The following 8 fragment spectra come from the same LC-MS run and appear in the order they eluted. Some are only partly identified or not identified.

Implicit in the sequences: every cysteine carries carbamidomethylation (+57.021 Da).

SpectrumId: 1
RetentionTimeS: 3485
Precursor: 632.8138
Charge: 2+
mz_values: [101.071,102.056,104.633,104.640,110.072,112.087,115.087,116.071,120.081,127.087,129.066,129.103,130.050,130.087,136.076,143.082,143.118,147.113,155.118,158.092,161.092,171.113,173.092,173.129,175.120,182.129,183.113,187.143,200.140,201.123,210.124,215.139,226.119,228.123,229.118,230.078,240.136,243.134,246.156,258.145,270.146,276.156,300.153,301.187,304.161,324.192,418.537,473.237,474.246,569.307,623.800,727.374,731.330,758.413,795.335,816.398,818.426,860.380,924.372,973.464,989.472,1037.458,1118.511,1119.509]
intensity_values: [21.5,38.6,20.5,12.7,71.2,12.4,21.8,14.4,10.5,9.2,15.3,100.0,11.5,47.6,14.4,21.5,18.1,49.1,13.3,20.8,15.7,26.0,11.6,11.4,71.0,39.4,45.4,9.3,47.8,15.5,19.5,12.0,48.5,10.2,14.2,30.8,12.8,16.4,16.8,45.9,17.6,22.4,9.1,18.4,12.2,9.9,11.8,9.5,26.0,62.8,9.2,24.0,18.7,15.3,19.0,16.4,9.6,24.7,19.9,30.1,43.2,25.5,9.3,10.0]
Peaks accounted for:
147.113: y1 +K
276.156: y2 +E
727.374: b7
989.472: b9 +FD
1118.511: b10 +E
129.103: y1-H2O
130.087: y1-NH3
258.145: y2-H2O
270.146: b3-H2O
161.092: a2
102.056: imm E
112.087: imm R-NH3
120.081: imm F
1119.509: b10 isotope
Interpretation: STVARPDFDEK [0.45]
Precursor neutral mass: 1263.613 Da

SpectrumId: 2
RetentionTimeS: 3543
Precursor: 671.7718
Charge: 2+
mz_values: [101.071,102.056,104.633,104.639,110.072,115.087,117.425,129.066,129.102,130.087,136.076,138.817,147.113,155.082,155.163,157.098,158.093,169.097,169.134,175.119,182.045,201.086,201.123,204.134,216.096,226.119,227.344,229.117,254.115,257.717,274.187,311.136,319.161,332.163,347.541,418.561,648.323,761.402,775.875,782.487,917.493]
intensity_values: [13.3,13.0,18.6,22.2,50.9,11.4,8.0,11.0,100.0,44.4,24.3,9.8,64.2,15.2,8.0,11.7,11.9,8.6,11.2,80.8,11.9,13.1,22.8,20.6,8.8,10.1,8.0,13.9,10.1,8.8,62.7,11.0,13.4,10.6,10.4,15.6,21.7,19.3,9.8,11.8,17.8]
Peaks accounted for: none made
Interpretation: none found
Precursor neutral mass: 1341.529 Da

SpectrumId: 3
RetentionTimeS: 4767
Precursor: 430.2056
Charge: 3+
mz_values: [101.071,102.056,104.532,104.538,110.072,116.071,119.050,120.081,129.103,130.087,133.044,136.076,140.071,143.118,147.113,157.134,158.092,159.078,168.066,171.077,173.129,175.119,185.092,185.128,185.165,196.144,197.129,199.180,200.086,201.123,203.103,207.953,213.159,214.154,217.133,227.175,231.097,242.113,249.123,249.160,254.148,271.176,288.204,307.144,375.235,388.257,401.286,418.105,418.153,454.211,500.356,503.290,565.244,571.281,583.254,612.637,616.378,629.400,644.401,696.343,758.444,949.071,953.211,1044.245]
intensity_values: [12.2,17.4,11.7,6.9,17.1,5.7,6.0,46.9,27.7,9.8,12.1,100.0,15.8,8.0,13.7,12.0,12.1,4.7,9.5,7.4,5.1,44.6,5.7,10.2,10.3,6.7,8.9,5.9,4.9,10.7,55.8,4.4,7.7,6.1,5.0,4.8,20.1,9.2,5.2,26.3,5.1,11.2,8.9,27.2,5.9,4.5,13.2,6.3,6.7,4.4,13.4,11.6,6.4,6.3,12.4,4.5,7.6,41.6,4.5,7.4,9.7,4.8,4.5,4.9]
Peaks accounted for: none made
Interpretation: no confident match
Precursor neutral mass: 1287.595 Da

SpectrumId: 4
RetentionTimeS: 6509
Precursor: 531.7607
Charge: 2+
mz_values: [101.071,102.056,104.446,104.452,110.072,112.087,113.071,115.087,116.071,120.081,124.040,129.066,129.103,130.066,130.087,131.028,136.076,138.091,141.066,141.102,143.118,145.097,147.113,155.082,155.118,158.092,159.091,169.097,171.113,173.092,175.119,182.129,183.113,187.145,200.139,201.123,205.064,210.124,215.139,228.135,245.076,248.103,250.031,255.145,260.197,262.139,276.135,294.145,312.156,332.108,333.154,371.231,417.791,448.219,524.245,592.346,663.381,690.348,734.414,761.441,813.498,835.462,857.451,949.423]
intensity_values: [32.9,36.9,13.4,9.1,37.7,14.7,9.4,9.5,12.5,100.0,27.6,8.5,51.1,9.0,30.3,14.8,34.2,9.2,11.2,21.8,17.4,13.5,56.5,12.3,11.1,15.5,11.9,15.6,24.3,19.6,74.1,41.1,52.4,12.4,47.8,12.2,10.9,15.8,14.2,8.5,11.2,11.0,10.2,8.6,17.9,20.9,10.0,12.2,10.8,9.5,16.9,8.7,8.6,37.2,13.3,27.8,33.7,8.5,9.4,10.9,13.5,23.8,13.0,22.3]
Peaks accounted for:
147.113: y1 +K
262.139: y2 +D
448.219: y3 +W
690.348: y5 +EI
949.423: y8 +GSD
171.113: b2 +IG
129.103: y1-H2O
130.087: y1-NH3
143.118: a2
102.056: imm E
159.091: imm W
Interpretation: IGSDEIWDK [0.90]
Mods: none
Organism: Bordetella bronchiseptica
Precursor neutral mass: 1061.507 Da

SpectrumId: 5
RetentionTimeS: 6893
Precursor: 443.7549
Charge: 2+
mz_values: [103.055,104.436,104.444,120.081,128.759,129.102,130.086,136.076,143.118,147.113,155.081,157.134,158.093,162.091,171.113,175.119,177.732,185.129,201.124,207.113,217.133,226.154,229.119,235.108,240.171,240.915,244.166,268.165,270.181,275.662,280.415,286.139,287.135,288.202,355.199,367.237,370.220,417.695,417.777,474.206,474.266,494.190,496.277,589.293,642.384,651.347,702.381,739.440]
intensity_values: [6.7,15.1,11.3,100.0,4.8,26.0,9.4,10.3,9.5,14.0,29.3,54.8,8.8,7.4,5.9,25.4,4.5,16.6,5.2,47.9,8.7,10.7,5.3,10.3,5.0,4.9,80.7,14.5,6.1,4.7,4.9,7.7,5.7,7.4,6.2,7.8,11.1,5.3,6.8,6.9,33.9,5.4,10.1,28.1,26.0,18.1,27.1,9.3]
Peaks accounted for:
175.119: y1 +R
474.266: y4 +GLE
589.293: y5 +D
702.381: y6 +I
185.129: b2 +AL
158.093: y1-NH3
287.135: y2-NH3
157.134: a2
286.139: internal-IDG
Interpretation: ALIDGLER [0.65] or ALLDGLER [0.20] or FPGIVEPK [0.05]
Precursor neutral mass: 885.495 Da

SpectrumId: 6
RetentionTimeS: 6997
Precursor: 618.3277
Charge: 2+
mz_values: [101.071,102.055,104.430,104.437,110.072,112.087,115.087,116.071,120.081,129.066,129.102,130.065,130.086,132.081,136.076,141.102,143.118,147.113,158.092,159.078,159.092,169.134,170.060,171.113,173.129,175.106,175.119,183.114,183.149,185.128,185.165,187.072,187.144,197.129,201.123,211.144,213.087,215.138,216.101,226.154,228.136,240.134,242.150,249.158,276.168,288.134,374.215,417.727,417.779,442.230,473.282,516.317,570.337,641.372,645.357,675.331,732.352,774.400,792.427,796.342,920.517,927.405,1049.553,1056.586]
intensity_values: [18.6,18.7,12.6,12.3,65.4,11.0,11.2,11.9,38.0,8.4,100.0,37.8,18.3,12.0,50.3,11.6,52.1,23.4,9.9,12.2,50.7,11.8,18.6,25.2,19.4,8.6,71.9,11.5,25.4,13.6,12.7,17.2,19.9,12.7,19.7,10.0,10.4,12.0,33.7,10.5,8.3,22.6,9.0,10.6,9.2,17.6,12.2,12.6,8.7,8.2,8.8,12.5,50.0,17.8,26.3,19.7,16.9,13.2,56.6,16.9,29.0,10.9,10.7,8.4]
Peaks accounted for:
175.119: y1 +R
516.317: y4 +EIV
645.357: y5 +E
792.427: y6 +F
920.517: y7 +K
1049.553: y8 +E
158.092: y1-NH3
288.134: a2
102.055: imm E
112.087: imm R-NH3
120.081: imm F
159.092: imm W
Interpretation: WEKFEEIVR [0.95]
Mods: none
Organism: Bordetella bronchiseptica
Precursor neutral mass: 1234.641 Da

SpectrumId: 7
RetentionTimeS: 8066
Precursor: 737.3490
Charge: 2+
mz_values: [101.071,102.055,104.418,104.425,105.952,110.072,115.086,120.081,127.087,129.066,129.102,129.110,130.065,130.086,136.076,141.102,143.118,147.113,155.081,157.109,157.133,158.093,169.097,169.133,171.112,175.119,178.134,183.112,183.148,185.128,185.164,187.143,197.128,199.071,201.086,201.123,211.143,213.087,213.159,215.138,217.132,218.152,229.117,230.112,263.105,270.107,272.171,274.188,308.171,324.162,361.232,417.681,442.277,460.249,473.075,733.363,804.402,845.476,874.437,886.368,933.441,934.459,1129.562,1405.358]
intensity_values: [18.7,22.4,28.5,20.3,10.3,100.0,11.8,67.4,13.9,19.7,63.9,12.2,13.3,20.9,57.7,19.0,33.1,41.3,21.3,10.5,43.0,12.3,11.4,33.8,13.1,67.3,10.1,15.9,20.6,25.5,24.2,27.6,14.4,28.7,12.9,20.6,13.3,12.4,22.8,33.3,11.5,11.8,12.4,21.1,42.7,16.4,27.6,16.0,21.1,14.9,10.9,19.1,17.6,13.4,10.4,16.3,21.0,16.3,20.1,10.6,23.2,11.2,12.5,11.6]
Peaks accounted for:
175.119: y1 +R
274.188: y2 +V
460.249: y4 +GE
733.363: y6 +CI
804.402: y7 +A
933.441: y8 +E
1129.562: y10 +PV
157.109: y1-H2O
158.093: y1-NH3
199.071: b2-H2O
270.107: b3-H2O
102.055: imm E
Interpretation: DTAGPVEACIGEVR [0.90]
Mods: only the fixed ones
Organism: Bordetella bronchiseptica
Precursor neutral mass: 1472.683 Da

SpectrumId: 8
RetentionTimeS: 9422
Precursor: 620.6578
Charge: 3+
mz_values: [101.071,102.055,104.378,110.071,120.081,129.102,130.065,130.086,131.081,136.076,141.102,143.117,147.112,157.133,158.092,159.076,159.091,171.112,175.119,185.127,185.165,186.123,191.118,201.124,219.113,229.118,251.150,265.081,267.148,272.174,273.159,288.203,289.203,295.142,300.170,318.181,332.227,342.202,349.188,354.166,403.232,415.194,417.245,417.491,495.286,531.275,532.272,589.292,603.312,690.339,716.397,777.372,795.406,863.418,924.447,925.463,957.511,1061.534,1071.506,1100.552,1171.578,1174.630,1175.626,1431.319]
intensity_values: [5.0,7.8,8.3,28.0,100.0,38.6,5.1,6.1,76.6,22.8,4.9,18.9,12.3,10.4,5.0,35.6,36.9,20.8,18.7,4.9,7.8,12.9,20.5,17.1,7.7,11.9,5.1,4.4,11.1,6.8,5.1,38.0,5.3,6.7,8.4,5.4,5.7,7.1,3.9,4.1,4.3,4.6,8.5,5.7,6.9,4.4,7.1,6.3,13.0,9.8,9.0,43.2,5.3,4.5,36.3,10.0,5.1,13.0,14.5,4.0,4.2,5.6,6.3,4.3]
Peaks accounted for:
147.112: y1 +K
332.227: y3 +GK
495.286: y4 +Y
1061.534: y9
531.275: y9^2+
1174.630: y10 +L
159.076: b2 +SA
129.102: y1-H2O
130.086: y1-NH3
131.081: a2
342.202: internal-LDL
349.188: internal-YGK
415.194: internal-DLW
102.055: imm E
110.071: imm H
136.076: imm Y
159.091: imm W
1175.626: y10 isotope
Interpretation: SALDLWLHSNVEYGKK [0.80]
Precursor neutral mass: 1858.952 Da
Apparently also in the isolation window: VAFFSTGDELR (2+, m/z 621.31): b2 171.112, y1 175.119, y2 288.203, b3 318.181, y3 417.245, y4 532.272, y5 589.292, y6 690.339, y7 777.372, y9 1071.506

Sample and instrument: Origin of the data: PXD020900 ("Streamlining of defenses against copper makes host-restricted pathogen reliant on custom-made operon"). The biological source of the sample is Bordetella bronchiseptica. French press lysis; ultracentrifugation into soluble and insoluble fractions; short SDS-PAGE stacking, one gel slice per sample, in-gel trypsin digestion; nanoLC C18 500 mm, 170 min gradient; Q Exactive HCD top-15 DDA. The protease used was trypsin. MS/MS acquired on Q Exactive.